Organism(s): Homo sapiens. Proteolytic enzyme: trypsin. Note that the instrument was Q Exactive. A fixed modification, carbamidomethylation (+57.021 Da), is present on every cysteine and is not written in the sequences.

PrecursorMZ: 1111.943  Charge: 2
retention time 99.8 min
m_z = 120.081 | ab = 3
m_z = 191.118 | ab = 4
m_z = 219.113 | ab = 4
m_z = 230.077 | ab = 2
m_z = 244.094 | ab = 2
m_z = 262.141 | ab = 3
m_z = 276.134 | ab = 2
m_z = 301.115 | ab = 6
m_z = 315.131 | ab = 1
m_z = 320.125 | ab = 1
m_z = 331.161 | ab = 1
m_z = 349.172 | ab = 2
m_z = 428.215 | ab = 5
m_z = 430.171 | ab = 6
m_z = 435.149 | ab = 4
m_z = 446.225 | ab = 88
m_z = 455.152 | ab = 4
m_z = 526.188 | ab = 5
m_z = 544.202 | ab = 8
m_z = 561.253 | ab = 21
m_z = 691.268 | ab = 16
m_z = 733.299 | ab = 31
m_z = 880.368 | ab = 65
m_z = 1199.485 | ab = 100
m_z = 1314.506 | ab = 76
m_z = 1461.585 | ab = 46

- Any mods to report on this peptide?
  No reportable modification.

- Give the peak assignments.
  y2 262.141
y3 349.172
y4 446.225
y5 561.253
y7 733.299
y8 880.368
y11 1199.485
y12 1314.506
y13 1461.585
b2 219.113
b3 276.134
b8 691.268
y3-H2O 331.161
y4-H2O 428.215
b5-H2O 430.171
a2 191.118
int. GGD 230.077
int. GDA 244.094
int. AGGD 301.115
int. AGDA 315.131
int. FDG 320.125
int. DGFD 435.149
immonium F 120.081

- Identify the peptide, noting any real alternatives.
  FAGGDAGDAFDGFDFGDDPSDK (firm, 99%)

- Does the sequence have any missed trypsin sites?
  No missed sites.

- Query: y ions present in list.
  y2, y3, y4, y5, y7, y8, y11, y12 and y13.